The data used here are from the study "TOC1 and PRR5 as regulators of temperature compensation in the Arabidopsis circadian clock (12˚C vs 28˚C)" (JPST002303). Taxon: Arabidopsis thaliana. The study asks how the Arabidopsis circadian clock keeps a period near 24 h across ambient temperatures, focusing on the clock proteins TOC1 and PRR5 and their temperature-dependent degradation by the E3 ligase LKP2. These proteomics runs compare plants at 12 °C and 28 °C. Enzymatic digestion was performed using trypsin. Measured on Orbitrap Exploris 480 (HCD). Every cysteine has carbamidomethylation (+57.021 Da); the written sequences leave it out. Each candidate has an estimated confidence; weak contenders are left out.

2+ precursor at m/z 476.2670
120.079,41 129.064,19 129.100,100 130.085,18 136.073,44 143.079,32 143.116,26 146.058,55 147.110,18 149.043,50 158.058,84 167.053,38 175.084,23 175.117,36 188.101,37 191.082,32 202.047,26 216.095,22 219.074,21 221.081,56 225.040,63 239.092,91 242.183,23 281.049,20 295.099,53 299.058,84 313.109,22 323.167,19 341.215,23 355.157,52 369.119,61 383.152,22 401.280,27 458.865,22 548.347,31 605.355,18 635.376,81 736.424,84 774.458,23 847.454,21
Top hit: NTTSFIIR
Posterior probability: 0.99
Calculated monoisotopic mass: 950.5185 Da
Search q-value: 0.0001
Assigned peaks: 120.079: immonium F | 175.117: y1 | 188.101: a2 | 216.095: b2 | 401.280: y3 | 548.347: y4 | 635.376: y5 | 736.424: y6